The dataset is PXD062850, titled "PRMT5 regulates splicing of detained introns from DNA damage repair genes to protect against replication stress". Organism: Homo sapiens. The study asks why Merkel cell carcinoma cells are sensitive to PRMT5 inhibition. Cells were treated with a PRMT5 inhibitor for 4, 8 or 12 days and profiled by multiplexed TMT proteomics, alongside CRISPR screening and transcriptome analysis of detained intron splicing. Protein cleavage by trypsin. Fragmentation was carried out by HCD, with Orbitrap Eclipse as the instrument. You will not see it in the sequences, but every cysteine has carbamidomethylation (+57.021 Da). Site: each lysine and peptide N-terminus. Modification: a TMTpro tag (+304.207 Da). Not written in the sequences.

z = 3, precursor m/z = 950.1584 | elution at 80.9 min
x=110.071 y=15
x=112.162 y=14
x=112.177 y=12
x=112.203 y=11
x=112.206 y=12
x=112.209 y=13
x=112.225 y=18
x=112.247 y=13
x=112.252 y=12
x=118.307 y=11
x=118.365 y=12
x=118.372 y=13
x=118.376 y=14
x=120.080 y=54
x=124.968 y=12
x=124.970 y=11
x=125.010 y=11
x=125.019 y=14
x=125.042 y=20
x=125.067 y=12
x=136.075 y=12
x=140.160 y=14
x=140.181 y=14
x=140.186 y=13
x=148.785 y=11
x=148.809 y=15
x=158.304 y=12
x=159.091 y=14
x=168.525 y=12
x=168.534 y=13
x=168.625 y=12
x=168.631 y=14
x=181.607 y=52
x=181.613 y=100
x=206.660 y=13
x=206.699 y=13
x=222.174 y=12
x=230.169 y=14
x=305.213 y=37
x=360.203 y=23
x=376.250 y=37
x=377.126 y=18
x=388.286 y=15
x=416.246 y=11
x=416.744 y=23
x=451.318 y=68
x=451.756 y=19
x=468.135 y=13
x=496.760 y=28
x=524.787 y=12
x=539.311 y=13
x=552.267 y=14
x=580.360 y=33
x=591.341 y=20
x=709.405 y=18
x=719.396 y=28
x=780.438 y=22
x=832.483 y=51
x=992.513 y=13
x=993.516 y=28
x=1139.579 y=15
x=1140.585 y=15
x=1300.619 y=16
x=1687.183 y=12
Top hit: GTQQLCFCVLTELDVAEEK
Probability: 0.99
Monoisotopic mass: 2847.4644 Da
Intensity explained: 31%
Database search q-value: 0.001
Labelled peaks:
451.32	y1
120.08	imm. F
832.48	b5
305.21	intact tag
580.36	y2
719.40	b4
780.44	y4
591.34	b3
709.41	y3
1140.59	b7 isotope
1139.58	b7
468.14	internal CFC
992.51	b6